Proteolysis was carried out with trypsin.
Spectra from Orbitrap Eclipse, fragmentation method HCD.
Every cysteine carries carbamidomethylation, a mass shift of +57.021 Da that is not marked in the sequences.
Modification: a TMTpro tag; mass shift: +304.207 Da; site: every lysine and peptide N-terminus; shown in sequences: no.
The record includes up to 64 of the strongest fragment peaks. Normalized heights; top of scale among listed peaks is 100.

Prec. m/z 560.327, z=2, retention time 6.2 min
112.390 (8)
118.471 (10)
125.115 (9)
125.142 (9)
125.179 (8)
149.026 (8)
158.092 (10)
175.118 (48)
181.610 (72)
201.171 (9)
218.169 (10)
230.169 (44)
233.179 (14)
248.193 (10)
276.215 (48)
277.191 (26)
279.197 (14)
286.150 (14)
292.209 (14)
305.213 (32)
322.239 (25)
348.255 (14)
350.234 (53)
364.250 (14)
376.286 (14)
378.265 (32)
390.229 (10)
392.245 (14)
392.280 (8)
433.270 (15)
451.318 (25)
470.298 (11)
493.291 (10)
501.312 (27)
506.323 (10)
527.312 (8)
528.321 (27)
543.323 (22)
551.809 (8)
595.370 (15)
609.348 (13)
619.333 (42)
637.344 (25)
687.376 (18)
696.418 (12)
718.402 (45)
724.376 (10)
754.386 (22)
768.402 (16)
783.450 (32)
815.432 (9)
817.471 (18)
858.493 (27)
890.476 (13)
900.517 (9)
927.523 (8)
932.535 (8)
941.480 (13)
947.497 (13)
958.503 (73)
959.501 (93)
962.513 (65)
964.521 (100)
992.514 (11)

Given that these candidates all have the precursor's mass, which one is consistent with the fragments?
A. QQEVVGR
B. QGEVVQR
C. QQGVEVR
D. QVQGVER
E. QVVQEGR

B: QGEVVQR. Matched b and y ions stand at 3 for A, 7 for B, 3 for C, 3 for D and 3 for E.

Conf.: fairly high, 95%
Assignments: {"y1": 175.118, "y4": 501.312, "y6": 687.376, "b1": 433.270, "b3": 619.333, "b4": 718.402, "b5": 817.471, "y1-NH3": 158.092, "y2-NH3": 286.150, "b6-H2O": 927.523, "precursor-NH3++": 551.809, "tag ion": 305.213}